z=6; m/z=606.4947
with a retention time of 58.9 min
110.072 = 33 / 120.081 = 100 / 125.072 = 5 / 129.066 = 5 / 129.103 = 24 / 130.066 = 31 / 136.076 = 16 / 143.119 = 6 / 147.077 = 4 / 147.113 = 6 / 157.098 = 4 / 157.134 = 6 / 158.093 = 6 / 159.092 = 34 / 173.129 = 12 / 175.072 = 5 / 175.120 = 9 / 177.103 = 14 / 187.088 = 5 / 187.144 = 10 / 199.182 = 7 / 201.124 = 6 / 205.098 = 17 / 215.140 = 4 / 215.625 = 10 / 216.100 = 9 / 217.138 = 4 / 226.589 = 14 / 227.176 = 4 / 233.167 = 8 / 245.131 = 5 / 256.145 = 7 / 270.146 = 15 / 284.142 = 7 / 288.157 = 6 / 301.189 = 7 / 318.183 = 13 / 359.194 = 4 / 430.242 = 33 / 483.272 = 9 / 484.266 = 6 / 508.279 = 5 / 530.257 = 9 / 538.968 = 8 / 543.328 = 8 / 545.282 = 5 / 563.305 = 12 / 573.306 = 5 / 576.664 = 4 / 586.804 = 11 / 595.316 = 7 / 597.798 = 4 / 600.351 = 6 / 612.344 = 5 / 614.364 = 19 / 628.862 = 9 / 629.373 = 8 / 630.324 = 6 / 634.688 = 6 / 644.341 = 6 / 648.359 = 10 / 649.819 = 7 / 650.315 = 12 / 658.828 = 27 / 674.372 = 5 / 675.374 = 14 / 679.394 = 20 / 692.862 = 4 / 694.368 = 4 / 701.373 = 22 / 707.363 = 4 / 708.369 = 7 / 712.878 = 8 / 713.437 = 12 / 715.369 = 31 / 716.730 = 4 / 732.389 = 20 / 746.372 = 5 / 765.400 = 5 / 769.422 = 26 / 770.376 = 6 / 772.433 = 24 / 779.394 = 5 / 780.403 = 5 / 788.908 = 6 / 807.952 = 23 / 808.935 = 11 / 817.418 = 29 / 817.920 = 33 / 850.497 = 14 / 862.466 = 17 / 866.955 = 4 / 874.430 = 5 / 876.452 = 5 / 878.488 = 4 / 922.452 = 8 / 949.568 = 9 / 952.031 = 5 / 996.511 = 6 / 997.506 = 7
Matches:
#1 NAESRLNHHLSGLFGVSSLAWTGHLVHVAIPASR: 0.99
Elemental formula: C162H253N51O45
Precursor error: +4.6 ppm
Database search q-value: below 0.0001
Measured neutral mass: 3632.925 Da
Marked peaks:
110.072,imm. H
120.081,imm. F
129.103,int(GV-CO)
147.077,int(SS-CO)
157.098,int(GV)
158.093,a(2)
159.092,imm. W
173.129,int(LS-CO)
175.072,int(SS)
175.120,y(1)
177.103,int(FG-CO)
201.124,int(LS)
205.098,int(FG)
215.625,y(4)²⁺
270.146,int(SSL-H2O)
288.157,int(SSL)
318.183,int(GLF)
359.194,int(SSLA)
430.242,y(4)
530.257,b(9)²⁺
538.968,y(15)³⁺
543.328,y(5)
545.282,b(15)³⁺
576.664,y(16)³⁺
586.804,b(10)²⁺
600.351,y(11)²⁺
614.364,y(6)
628.862,y(12)²⁺
630.324,b(11)²⁺
634.688,y(18)³⁺
649.819,b(12)-H2O²⁺
650.315,b(12)-NH3²⁺
658.828,b(12)²⁺
679.394,y(13)²⁺
713.437,y(7)
715.369,b(13)²⁺
772.433,y(14)²⁺
780.403,b(14)-NH3²⁺
788.908,b(14)²⁺
807.952,y(15)²⁺
817.418,b(15)²⁺
817.920,b(15)²⁺ iso1
850.497,y(8)
866.955,b(16)²⁺
922.452,b(8)
949.568,y(9)

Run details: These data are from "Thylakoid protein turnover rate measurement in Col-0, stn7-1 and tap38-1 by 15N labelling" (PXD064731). The specimen is from Arabidopsis thaliana. Recorded for this sample: strain: Col-0; genotype: wild type; treatment: 15N metabolic labelling. The protease used was trypsin. Instrument: Orbitrap Exploris 240; fragmentation: HCD.